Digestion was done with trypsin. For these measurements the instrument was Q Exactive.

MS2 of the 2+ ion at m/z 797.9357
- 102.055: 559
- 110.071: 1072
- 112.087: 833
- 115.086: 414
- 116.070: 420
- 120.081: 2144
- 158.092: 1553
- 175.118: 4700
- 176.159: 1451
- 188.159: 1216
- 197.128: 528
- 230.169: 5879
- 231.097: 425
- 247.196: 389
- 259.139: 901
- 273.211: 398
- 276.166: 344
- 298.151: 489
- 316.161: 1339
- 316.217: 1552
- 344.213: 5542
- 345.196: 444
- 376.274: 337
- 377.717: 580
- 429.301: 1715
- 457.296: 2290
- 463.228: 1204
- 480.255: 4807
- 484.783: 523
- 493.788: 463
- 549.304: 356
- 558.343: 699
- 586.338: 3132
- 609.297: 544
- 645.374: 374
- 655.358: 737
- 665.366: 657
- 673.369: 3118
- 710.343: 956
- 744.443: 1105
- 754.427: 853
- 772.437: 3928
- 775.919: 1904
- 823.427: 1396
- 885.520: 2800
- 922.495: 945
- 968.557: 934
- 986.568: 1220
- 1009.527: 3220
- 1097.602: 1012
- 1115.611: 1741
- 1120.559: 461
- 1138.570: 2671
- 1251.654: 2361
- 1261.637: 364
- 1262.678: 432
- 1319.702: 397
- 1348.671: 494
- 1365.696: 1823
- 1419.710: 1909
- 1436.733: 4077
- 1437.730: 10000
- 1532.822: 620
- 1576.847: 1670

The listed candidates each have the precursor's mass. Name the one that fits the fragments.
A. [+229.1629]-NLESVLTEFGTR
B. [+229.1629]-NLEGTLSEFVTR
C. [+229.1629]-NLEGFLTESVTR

[+229.1629]-NLESVLTEFGTR (A). In terms of matched b and y ions, the counts are 20 for A, 9 for B and 9 for C.

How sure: 0.99
Matched peaks: {"intact tag": 230.169, "b1": 344.213, "y4": 480.255, "y1": 175.118, "b5": 772.437, "y9": 1009.527, "b3": 586.338, "b4": 673.369, "b6": 885.520, "y10": 1138.570, "y11": 1251.654, "b2": 457.296, "imm. F": 120.081, "b8": 1115.611, "a2": 429.301, "y1-NH3": 158.092, "a1": 316.217, "y7": 823.427, "y3-NH3": 316.161, "b7": 986.568, "y4-NH3": 463.228, "a5": 744.443, "b8-H2O": 1097.602, "y6": 710.343, "y8": 922.495, "b7-H2O": 968.557, "y2-NH3": 259.139, "b5-H2O": 754.427, "imm. R-NH3": 112.087, "b4-H2O": 655.358, "a3": 558.343, "imm. E": 102.055, "y5": 609.297, "y10-H2O": 1120.559, "b9": 1262.678, "TE internal": 231.097, "b10": 1319.702, "a4": 645.374, "y2": 276.166}